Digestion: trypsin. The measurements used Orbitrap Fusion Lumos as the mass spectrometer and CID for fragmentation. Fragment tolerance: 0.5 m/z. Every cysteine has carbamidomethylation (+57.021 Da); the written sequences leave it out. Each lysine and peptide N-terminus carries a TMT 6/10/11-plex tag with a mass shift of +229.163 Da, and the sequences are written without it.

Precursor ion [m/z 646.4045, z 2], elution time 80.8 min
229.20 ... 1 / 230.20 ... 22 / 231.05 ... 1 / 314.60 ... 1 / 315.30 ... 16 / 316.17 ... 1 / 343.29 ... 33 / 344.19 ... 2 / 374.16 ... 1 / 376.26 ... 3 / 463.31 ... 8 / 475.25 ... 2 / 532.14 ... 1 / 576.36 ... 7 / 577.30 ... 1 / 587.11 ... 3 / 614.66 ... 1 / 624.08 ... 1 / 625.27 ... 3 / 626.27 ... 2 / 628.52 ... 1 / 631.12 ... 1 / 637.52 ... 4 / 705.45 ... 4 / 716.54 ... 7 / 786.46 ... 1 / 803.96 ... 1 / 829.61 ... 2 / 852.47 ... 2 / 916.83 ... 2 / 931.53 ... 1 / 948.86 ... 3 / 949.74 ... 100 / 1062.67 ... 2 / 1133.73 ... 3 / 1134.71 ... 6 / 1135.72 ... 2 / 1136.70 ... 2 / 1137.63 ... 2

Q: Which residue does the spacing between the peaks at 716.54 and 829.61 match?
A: Here the gap is 113.07, a match for leucine or isoleucine (L/I) with its residue mass of 113.08.

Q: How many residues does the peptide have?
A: 7 residues long.

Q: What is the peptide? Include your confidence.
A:
- IPFEISK | 0.99

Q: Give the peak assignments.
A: 315.30 a1 | 343.29 b1 | 376.26 y1 | 463.31 y2 | 475.25 y6(2+) | 576.36 y3 | 577.30 y3 13C | 637.52 precursor-18(2+) | 705.45 y4 | 716.54 b4 | 829.61 b5 | 949.74 y6

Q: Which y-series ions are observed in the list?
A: y1, y2, y3, y4 and y6.

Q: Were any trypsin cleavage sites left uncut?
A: It has none.